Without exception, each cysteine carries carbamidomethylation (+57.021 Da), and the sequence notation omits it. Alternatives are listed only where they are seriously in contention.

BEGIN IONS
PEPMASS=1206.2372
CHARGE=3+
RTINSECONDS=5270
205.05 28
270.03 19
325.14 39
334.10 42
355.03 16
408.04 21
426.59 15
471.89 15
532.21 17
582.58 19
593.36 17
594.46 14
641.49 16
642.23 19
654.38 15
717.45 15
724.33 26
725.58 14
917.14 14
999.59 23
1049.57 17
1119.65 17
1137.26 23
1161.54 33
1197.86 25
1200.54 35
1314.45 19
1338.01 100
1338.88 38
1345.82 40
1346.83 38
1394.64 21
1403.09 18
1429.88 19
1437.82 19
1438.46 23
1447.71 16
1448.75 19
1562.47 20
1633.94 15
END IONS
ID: M[Oxidation]GEPNLTALPVSSYSATFTVSPEGDGSKVEWMGR (high, 90%)
Mods: oxidation on M1
Calculated mass: 3615.6861 Da
Precursor mass error: +1.0 ppm
Bonds covered: 7 of 33
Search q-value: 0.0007
Observed mass: 3615.690 Da
Residues whose order the peaks leave open: M1-G2, P4-T7, P10-S21, P22-D25, G26-R34
Peak annotations:
ion	m/z
b2	205.05
b3	334.10
y4-NH3	532.21
y13++	724.33
y9	1049.57
prec-H2O+++	1200.54
y25++	1338.01
y26++	1394.64
y27++	1429.88
y13	1447.71
a14	1448.75
y15 or y31-NH3++	1633.94

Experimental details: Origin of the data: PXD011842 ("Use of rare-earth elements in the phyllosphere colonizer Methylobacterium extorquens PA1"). Organism: Methylorubrum extorquens PA1. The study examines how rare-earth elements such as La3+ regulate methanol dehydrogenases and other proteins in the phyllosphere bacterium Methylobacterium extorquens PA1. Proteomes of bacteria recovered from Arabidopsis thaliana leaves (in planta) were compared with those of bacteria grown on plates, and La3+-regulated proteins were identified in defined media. Sample details: strain: PA1; material: bacterial cells. For digestion, trypsin was used. Fragmentation: HCD; instrument: Orbitrap Fusion. Fragments were measured at unit resolution, so match them within 0.5 m/z.